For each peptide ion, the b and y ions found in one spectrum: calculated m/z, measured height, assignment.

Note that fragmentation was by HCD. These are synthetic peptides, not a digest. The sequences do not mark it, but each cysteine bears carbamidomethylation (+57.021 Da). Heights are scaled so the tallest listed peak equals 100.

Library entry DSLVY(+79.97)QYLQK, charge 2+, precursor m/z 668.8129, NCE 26
147.113	9	y(1)
203.066	8	b(2)
275.171	10	y(2)
316.150	36	b(3)
388.255	7	y(3)
415.219	12	b(4)
511.241	27	y(7) 2+
551.319	9	y(4)
567.783	47	y(8) 2+
611.299	2	y(9) 2+
658.248	3	b(5)
679.377	14	y(5)
786.307	2	b(6)
922.407	100	y(6)
949.370	4	b(7)
1021.475	57	y(7)
1062.454	3	b(8)
1134.559	6	y(8)
1190.513	1	b(9)

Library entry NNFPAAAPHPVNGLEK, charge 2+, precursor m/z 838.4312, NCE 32
147.113	6	y(1)
229.093	100	b(2)
276.155	4	y(2)
376.162	41	b(3)
447.246	4	y(8) 2+
495.772	8	y(9) 2+
560.304	5	y(5)
566.809	5	y(11) 2+
650.854	23	y(13) 2+
724.388	7	y(14) 2+
756.425	52	y(7)
893.484	6	y(8)
990.537	49	y(9)
1061.574	14	y(10)
1132.611	10	y(11)
1203.648	9	y(12)
1300.701	60	y(13)

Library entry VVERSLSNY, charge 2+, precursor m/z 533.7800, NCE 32
182.081	46	y(1)
199.144	24	b(2)
296.124	12	y(2)
383.156	2	y(3)
484.288	8	b(4)
571.320	12	b(5)
684.404	29	b(6)
739.373	13	y(6)
771.436	46	b(7)
868.416	100	y(7)
885.479	73	b(8)
967.484	29	y(8)

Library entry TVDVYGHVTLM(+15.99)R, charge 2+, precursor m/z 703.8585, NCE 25
175.119	9	y(1)
201.123	22	b(2)
316.150	59	b(3)
322.154	5	y(2)
386.710	4	y(6) 2+
415.219	39	b(4)
435.238	7	y(3)
496.753	23	y(8) 2+
536.286	27	y(4)
546.287	36	y(9) 2+
578.282	6	b(5)
603.800	100	y(10) 2+
635.304	3	b(6)
635.354	19	y(5)
653.335	9	y(11) 2+
772.362	8	b(7)
772.413	19	y(6)
829.435	67	y(7)
871.431	18	b(8)
972.479	4	b(9)
992.498	69	y(8)
1085.563	3	b(10)
1091.567	7	y(9)
1206.594	26	y(10)
1232.598	5	b(11)

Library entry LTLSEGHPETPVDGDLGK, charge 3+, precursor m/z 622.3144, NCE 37
147.113	33	y(1)
204.134	83	y(2)
215.139	66	b(2)
317.218	63	y(3)
400.711	6	y(8) 2+
432.245	8	y(4)
451.235	2	y(9) 2+
489.267	65	y(5)
564.283	10	y(11) 2+
604.294	37	y(6)
632.812	7	y(12) 2+
661.323	5	y(13) 2+
703.362	9	y(7)
725.844	2	y(14) 2+
769.360	26	y(15) 2+
800.415	68	y(8)
825.902	15	y(16) 2+
876.426	7	y(17) 2+
901.463	28	y(9)
964.473	3	b(9)
1030.505	10	y(10)
1127.558	100	y(11)
1264.617	2	y(12)
1321.638	2	y(13)

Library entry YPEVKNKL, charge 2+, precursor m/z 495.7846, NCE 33
132.102	13	y(1)
260.197	4	y(2)
261.123	7	b(2)
374.240	8	y(3)
390.166	7	b(3)
414.253	100	y(7) 2+
430.237	8	b(7) 2+
502.335	12	y(4)
601.403	16	y(5)
730.446	18	y(6)
827.499	24	y(7)

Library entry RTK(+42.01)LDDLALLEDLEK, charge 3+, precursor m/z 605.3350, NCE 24
147.113	6	y(1)
276.155	4	y(2)
328.690	3	b(5) 2+
373.700	6	y(6) 2+
386.203	15	b(6) 2+
428.262	4	b(3)
430.242	18	y(7) 2+
442.745	24	b(7) 2+
478.264	35	b(8) 2+
504.266	13	y(4)
534.806	21	b(9) 2+
541.346	12	b(4)
633.309	58	y(5)
656.373	6	b(5)
746.393	100	y(6)
771.400	76	b(6)
859.477	71	y(7)
884.484	41	b(7)
930.514	40	y(8)
955.521	95	b(8)
1068.605	36	b(9)

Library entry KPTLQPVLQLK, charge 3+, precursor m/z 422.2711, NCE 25
147.113	3	y(1)
226.155	16	b(2)
251.173	2	y(4) 2+
260.197	11	y(2)
284.676	14	b(5) 2+
327.203	10	b(3)
333.203	8	b(6) 2+
349.234	62	y(6) 2+
388.255	8	y(3)
440.287	47	b(4)
501.340	76	y(4)
568.345	57	b(5)
600.408	19	y(5)
697.461	100	y(6)
764.466	2	b(7)

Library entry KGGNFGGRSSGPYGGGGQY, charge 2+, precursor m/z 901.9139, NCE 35
182.081	33	y(1)
186.124	31	b(2)
243.145	26	b(3)
310.140	29	y(2)
367.161	6	y(3)
424.183	6	y(4)
481.204	10	y(5)
504.257	24	b(5)
538.226	35	y(6)
551.773	17	b(12) 2+
561.278	11	b(6)
618.299	12	b(7)
633.305	37	b(13) 2+
650.289	4	y(14) 2+
661.815	40	b(14) 2+
690.326	37	b(15) 2+
701.289	11	y(7)
718.837	37	b(16) 2+
747.348	86	b(17) 2+
774.401	26	b(8)
798.342	39	y(8)
811.377	93	b(18) 2+
855.363	24	y(9)
861.433	25	b(9)
948.465	22	b(10)
1005.486	60	b(11)
1029.427	4	y(11)
1102.539	15	b(12)
1185.528	8	y(12)
1242.550	26	y(13)
1265.602	49	b(13)
1299.571	100	y(14)
1322.624	32	b(14)
1379.645	25	b(15)
1436.667	26	b(16)
1446.640	42	y(15)
1493.688	43	b(17)
1560.683	12	y(16)
1617.704	25	y(17)
1674.725	83	y(18)

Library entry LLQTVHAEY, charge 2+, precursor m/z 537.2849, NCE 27
182.081	38	y(1)
227.175	87	b(2)
311.124	1	y(2)
346.708	2	b(6) 2+
355.234	16	b(3)
382.161	3	y(3)
382.227	1	b(7) 2+
424.201	22	y(7) 2+
446.748	6	b(8) 2+
456.282	3	b(4)
480.743	15	y(8) 2+
519.220	43	y(4)
555.350	1	b(5)
618.288	15	y(5)
692.409	4	b(6)
719.336	52	y(6)
763.446	4	b(7)
847.394	100	y(7)
892.489	13	b(8)
960.479	25	y(8)

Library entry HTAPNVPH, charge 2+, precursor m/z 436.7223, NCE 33
156.077	58	y(1)
239.114	37	b(2)
253.130	100	y(2)
310.151	13	b(3)
521.247	23	b(5)
563.294	16	y(5)
620.315	24	b(6)
634.331	7	y(6)
735.378	6	y(7)